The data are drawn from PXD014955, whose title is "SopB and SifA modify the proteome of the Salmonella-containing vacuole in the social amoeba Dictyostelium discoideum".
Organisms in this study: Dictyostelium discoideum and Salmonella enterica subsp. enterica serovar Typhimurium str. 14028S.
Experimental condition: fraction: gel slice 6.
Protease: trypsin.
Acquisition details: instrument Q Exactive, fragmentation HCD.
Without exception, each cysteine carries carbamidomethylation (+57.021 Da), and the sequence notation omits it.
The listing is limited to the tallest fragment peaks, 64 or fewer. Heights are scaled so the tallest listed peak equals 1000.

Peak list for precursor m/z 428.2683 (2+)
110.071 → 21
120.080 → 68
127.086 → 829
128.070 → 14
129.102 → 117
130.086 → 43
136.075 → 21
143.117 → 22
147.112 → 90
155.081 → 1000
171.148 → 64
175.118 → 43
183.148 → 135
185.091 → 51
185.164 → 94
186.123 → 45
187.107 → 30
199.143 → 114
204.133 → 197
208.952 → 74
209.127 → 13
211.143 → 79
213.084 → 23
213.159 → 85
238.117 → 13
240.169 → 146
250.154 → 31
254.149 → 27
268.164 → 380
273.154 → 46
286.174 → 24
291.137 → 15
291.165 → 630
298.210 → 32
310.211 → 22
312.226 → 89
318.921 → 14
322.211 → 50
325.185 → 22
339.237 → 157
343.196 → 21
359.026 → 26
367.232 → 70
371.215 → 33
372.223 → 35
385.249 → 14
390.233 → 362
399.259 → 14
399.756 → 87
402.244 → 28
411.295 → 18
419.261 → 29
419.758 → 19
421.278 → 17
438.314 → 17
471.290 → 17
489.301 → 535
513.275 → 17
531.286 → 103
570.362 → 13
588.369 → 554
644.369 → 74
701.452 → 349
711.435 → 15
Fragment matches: 147.112 -> y1 +K | 204.133 -> y2 +G | 291.165 -> y3 +S | 390.233 -> y4 +V | 489.301 -> y5 +V | 588.369 -> y6 +V | 701.452 -> y7 +L | 399.756 -> y8^2+ +P | 155.081 -> b2 +GP | 268.164 -> b3 +L | 367.232 -> b4 +V | 129.102 -> y1-18 | 130.086 -> y1-17 | 186.123 -> y2-18 | 187.107 -> y2-17 | 273.154 -> y3-18 | 372.223 -> y4-18 | 471.290 -> y5-18 | 570.362 -> y6-18 | 286.174 -> y6-17^2+ | 250.154 -> b3-18 | 127.086 -> a2 | 240.169 -> a3 | 339.237 -> a4 | 419.261 -> p-18^2+ | 419.758 -> p-17^2+ | 171.148 -> int VV-28 | 183.148 -> int PL-28 | 185.164 -> int LV-28 | 199.143 -> int VV | 211.143 -> int PL | 213.159 -> int LV | 298.210 -> int VVV | 310.211 -> int PLV | 312.226 -> int LVV | 343.196 -> int VVSG | 411.295 -> int LVVV
Proposed peptide: GPLVVVSGK
Confidence: 99%
Mods: none; Chemical formula: C39H70N10O11; Calculated mass: 854.5226 Da; Error: -0.6 ppm; Explained intensity: 89%; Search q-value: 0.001; Protein match: Large ribosomal subunit protein uL4 (rpl4, Q54Z69); Protein positions: 205-213; Organism: Dictyostelium discoideum; Precursor neutral mass: 854.522 Da